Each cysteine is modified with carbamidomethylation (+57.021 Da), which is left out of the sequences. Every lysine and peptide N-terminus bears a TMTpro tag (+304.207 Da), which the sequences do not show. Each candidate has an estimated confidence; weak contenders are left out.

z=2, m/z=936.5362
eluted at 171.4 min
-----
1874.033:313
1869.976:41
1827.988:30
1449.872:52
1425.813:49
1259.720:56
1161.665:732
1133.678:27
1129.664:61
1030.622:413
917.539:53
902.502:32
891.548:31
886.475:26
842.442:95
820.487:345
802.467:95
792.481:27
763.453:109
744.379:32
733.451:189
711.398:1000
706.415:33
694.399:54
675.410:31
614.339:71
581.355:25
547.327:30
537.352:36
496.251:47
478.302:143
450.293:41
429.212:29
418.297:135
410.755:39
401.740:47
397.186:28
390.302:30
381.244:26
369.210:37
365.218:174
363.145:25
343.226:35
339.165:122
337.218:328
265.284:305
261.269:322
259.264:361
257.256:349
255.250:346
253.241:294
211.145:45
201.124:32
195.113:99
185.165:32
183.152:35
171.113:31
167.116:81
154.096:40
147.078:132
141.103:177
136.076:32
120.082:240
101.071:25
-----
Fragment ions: 101.071 imm(Q), 120.082 imm(F), 147.078 y1, 167.116 internal PP-CO, 171.113 internal AV, 195.113 internal PP, 201.124 internal IS, 211.145 internal PL, 365.218 internal PPAV, 390.302 a1, 397.186 internal MPPA, 418.297 b1, 429.212 internal SPLM, 478.302 internal PPAVI, 711.398 y7, 733.451 b4, 802.467 b5-H2O, 820.487 b5, 842.442 y8, 917.539 b6, 1030.622 b7, 1161.665 b8
Candidates, best first:
#1 LPAFSPLMPPAVISQ | very strong
Modified residues: only the fixed ones | Formula: C82[13C]7H143N17[15N]2O22S | Calculated monoisotopic mass: 1871.0551 Da | Explained intensity: 50% | Bonds covered: 7 of 14 | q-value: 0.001 | Observed mass: 1871.058 Da | Termini: one end was not made by the enzyme | Stretches of unproven order: P2-F4, P9-S14

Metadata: Sample origin: Cricetulus griseus. The sample: run type: fraction series; strain: CHO-K1 GS; material: cells; extract: tryptic peptides, high pH reversed-phase fraction; fraction: fraction 4. Peptides were generated by digestion with trypsin. The measurements were made on timsTOF Pro.